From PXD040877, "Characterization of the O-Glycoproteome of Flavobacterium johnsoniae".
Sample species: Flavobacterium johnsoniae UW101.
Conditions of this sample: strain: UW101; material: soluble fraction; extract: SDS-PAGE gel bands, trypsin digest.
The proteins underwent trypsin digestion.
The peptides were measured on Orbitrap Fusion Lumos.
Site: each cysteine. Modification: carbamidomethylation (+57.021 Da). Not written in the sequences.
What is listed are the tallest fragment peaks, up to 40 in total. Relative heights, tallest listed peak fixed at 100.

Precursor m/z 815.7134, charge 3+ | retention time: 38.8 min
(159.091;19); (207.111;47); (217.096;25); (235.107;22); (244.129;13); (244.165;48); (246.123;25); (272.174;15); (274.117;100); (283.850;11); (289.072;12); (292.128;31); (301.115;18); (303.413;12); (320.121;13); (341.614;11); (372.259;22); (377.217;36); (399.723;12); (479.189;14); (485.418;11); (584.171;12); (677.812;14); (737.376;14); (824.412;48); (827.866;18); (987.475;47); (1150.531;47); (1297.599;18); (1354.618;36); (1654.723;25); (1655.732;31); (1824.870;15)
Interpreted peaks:
mz,ion
244.17,y2 +PK
372.26,y3 +K
737.38,y6 +SYD
824.41,y7 +S
987.48,y8 +Y
1150.53,y9 +Y
1297.60,y10 +F
1354.62,y11 +G
677.81,y11++
1654.72,y14 +GNE
827.87,y14++
235.11,b2 +FS
292.13,b3 +G
217.10,b2-H2O
274.12,b3-H2O
207.11,a2
244.13,int. DK
159.09,imm. W
1655.73,y14 13C
Ranking:
1. FSGISWLGNEGFYYSSYDKPK (99%)
Modified residues: none
Elemental formula: C116H157N25O34
Calculated monoisotopic mass: 2444.1325 Da
Precursor error: -5.8 ppm
Explained intensity: 74%
Protein: prolyl oligopeptidase (Fjoh_1313, A5FKD2)
Organism: Flavobacterium johnsoniae
Measured neutral mass: 2444.118 Da